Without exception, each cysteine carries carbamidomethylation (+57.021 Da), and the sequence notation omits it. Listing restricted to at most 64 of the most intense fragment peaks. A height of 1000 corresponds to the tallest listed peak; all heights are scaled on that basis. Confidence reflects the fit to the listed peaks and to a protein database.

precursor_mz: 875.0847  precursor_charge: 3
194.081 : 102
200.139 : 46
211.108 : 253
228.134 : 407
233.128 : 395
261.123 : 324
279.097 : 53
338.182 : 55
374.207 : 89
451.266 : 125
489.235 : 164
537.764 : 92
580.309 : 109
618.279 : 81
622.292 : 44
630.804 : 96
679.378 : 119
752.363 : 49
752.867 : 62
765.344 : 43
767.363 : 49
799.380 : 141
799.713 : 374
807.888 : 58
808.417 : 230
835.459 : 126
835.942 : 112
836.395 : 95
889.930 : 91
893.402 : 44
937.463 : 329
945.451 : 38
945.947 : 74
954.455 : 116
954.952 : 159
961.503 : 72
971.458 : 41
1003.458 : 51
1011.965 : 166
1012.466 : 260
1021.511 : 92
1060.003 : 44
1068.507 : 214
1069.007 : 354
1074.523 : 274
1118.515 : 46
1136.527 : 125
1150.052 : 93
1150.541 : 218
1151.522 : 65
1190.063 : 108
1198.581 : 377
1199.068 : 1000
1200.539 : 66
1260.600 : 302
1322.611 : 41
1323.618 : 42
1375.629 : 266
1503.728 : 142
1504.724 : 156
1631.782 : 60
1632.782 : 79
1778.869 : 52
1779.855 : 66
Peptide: VQPYLDEFQKN(deam)WHEEVELYR
Chance of being right: 99%
PTMs: deamidation on N11
Theoretical neutral mass: 2622.2391 Da
Error: -2.6 ppm
Neutral mass: 2622.232 Da
Order taken from the database: V1-Q2, P3-Y4, Y19-R20
Fragment annotation: 228.134 = b2, 233.128 = int(PY-28), 799.713 = y18^3 M+1, 1069.007 = y16^2 M+1, 937.463 = y7, 261.123 = int(PY), 1260.600 = y9, 1074.523 = y8, 1375.629 = y10, 1012.466 = y15^2 M+1, 211.108 = b2-17, 808.417 = y6, 1068.507 = y16^2, 1011.965 = y15^2, 489.235 = int(PYLD), 954.952 = y14^2 M+1, 1504.724 = y11 M+1, 1503.728 = y11, 799.380 = y18^3, 451.266 = y3, 679.378 = y5, 954.455 = y14^2, 580.309 = y4, 630.804 = y9^2, 537.764 = y8^2, 889.930 = y13^2, 374.207 = int(PYL), 618.279 = int(PYLDE), 1632.782 = y12 M+1, 945.947 = y14-18^2 M+1, 752.867 = y11^2 M+1, 1631.782 = y12, 807.888 = y12-17^2, 338.182 = y2, 1003.458 = y15-17^2, 752.363 = y11^2, 200.139 = a2, 622.292 = y9-17^2, 765.344 = int(PYLDEF), 945.451 = y14-18^2

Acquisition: Species of origin: Ursus arctos arctos. Digestion enzyme: trypsin. Spectra were recorded on Q Exactive HF using HCD fragmentation.